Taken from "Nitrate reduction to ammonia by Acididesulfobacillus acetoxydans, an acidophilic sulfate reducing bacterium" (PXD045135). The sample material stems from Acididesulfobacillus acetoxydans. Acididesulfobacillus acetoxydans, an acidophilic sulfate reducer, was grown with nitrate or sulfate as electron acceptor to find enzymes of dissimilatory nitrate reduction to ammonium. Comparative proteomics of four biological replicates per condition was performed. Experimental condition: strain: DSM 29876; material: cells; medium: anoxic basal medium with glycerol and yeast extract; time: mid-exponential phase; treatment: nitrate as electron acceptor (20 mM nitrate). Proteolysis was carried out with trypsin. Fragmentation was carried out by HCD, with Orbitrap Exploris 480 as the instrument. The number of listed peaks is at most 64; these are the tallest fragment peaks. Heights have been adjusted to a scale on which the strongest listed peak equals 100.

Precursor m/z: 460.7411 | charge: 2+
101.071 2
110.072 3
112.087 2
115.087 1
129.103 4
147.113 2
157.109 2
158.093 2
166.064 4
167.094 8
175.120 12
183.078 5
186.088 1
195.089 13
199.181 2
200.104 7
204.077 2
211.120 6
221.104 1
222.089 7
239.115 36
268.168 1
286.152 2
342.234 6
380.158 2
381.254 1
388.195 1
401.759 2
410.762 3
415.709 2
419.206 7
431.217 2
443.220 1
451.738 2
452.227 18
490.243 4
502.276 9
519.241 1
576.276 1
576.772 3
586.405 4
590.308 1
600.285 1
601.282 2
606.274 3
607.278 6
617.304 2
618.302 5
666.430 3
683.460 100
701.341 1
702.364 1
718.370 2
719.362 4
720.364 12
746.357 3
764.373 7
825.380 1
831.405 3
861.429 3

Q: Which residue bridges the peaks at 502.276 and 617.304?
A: Spacing 115.028 -> aspartate (D), residue mass 115.027.

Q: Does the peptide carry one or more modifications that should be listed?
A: Nope.

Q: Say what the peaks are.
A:
y1 +R	175.120
y4 +AQQ	502.276
y5 +D	617.304
y6 +F	764.373
b3 +RFD	419.206
b4 +A	490.243
b5 +Q	618.302
b6 +Q	746.357
y1-H2O	157.109
y1-NH3	158.093
y2-NH3	286.152
b5-NH3	601.282
a5	590.308
a6	718.370
prec-H2O^2	451.738
prec-NH3^2	452.227
Imm-Q	101.071
Imm-R-NH3	112.087

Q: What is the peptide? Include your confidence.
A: RFDAQQR (prob. 0.99)

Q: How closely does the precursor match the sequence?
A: Calculated m/z: 460.7385; error: +5.7 ppm.

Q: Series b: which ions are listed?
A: b3, b4, b5 and b6.

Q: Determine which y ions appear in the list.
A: y1, y4, y5 and y6.

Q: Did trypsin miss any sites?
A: Yes, 1: after R1.